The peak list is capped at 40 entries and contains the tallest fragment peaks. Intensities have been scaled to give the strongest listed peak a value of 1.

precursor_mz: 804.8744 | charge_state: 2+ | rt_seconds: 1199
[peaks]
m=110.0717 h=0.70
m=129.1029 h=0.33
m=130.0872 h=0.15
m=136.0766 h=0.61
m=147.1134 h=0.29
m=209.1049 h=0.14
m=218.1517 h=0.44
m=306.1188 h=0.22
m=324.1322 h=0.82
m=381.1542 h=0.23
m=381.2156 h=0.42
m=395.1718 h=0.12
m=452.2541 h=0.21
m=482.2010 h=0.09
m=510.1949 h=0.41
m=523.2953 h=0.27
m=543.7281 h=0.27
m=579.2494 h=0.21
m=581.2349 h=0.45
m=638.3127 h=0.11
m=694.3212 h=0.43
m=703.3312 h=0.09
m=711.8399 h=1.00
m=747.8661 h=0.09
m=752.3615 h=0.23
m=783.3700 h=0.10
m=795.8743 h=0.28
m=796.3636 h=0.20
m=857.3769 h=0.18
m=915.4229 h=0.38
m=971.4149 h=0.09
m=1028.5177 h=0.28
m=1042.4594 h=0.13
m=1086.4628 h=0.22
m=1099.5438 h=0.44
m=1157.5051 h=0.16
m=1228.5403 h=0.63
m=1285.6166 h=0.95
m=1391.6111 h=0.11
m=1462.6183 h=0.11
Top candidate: DAHGEALYNDAAYAK, very high
PTMs: none; Formula: C70H101N19O25; Calculated monoisotopic mass: 1607.7216 Da; Error: +7.9 ppm; Intensity explained: 97%; Observed mass: 1607.734 Da
Matched peaks:
711.84 → y13^2+
1285.62 → y12
324.13 → b3
110.07 → imm(H)
1228.54 → b12
136.08 → imm(Y)
581.23 → b6
218.15 → y2
1099.54 → y10
694.32 → b7
381.22 → y3
510.19 → b5
915.42 → y8
129.10 → y1-H2O
147.11 → y1
795.87 → precursor-H2O^2+
1028.52 → y9
543.73 → b10^2+
523.30 → y5
752.36 → y7
381.15 → b4
306.12 → b3-H2O
1086.46 → b10
579.25 → b11^2+
452.25 → y4
796.36 → precursor-NH3^2+
857.38 → b8
1157.51 → b11
130.09 → y1-NH3
209.10 → internal AH
395.17 → internal AHGE
638.31 → y6
1462.62 → b14
1391.61 → b13
482.20 → a5
971.41 → b9
703.33 → y13-NH3^2+

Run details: Sample details: material: cells; genotype: wild type; treatment: electron donor: methanol; dose: 20 mM; medium: sulfate basal medium with cobalt and vitamin B12; time: mid-exponential phase. Protease for the digest: trypsin. Spectra were recorded on Orbitrap Exploris 480 using HCD fragmentation.